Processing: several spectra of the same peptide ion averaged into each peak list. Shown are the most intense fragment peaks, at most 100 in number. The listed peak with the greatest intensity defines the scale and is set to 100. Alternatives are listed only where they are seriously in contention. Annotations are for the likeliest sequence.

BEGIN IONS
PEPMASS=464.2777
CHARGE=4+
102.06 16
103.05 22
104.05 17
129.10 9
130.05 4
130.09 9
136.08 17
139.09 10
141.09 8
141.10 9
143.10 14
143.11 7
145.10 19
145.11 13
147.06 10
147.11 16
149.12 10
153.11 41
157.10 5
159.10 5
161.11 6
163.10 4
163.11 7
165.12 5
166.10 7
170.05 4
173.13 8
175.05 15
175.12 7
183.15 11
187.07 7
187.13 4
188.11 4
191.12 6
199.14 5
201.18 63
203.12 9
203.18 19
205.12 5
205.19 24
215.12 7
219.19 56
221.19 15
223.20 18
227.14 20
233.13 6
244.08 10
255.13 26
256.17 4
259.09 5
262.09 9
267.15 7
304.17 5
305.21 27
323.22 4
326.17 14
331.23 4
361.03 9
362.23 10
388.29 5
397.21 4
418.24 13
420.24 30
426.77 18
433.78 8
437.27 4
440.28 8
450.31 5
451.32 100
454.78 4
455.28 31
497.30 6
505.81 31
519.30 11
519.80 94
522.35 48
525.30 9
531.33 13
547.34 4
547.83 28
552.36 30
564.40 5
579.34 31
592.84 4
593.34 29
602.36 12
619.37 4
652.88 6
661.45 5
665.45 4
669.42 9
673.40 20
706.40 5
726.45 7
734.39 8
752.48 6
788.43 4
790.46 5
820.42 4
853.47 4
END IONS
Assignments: immonium E 102.06 | intact tag 305.21 | b1 420.24 | b2(2+) 426.77 | y1 451.32 | b3(2+) 455.28 | b4(2+) 519.80 | y2 522.35 | b5(2+) 593.34 | internal K[iTRAQ8plex]GE 619.37 | y3 669.42
Proposed peptides:
* [iTRAQ8plex]-DK[iTRAQ8plex]GEFFAK[iTRAQ8plex] | high, 99%
Molecular formula: C65[13C]21H136N19[15N]3O22
Theoretical neutral mass: 1853.0815 Da
Share of listed intensity explained: 29%
Bond coverage: 7 of 7
Organism: Escherichia coli
Stretches of unproven order: none

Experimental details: Source species: Escherichia coli. Dissociation method: HCD.